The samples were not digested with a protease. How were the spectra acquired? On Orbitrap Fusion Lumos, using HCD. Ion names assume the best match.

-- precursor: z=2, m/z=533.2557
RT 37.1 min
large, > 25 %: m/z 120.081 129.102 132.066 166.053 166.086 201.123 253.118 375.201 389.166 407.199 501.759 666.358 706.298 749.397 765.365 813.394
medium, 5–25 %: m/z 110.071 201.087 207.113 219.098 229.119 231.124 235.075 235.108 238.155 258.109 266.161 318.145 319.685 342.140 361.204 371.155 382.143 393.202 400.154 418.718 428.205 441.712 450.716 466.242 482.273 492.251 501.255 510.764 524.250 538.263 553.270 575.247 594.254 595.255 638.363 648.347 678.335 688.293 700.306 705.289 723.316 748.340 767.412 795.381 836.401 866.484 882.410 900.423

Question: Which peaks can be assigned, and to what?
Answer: 166.086 y1 +F, 253.118 y2 +S, 400.154 y3 +M[+15.9949], 266.161 b2 +KH, 466.242 b4 +AE, 553.270 b5 +S, 666.358 b6 +I, 813.394 b7 +M[+15.9949], 407.199 b7^2, 900.423 b8 +S, 450.716 b8^2, 235.108 y2-H2O, 382.143 y3-H2O, 648.347 b6-H2O, 749.397 b7-CH4SO, 795.381 b7-H2O, 882.410 b8-H2O, 441.712 b8-H2O^2, 638.363 a6, 501.255 precursor-CH4SO^2, 524.250 precursor-H2O^2, 110.071 immonium H, 120.081 immonium F

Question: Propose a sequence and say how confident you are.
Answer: KHAESIM[+15.9949]SF
Confidence in the match: 0.99

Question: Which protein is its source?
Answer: Cdc42 effector protein 4 (CDC42EP4, Q9H3Q1), residues 201 to 209.